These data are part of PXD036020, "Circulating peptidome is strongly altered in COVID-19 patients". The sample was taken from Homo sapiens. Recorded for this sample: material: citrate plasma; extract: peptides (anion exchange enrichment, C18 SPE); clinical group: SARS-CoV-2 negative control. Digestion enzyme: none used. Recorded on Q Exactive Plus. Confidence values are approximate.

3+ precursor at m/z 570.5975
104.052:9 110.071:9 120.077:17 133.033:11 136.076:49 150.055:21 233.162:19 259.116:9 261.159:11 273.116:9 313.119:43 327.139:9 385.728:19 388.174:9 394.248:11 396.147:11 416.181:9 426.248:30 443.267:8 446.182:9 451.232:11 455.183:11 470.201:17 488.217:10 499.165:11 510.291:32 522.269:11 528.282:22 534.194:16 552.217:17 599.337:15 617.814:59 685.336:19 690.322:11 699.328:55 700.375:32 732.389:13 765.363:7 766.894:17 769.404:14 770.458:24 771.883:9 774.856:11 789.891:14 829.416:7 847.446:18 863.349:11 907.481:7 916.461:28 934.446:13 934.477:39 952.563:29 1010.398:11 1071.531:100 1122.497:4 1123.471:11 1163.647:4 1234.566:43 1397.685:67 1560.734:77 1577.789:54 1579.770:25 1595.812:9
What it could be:
* RAVGSGATFSHYYYM: 0.99
Modified residues: none
Intensity explained: 49%
Bond coverage: 9 of 14
Precursor neutral mass: 1708.771 Da
Order not shown by the fragments: R1-G6
Ion assignments: 104.052 = imm(M), 110.071 = imm(H), 136.076 = imm(Y), 313.119 = y2, 528.282 = b6, 599.337 = b7, 617.814 = b12(2+), 690.322 = b13-18(2+), 699.328 = b13(2+), 700.375 = b8, 829.416 = b9-18, 847.446 = b9, 863.349 = y6, 916.461 = b10-18, 934.477 = b10, 1010.398 = y7, 1071.531 = b11, 1397.685 = b13, 1560.734 = b14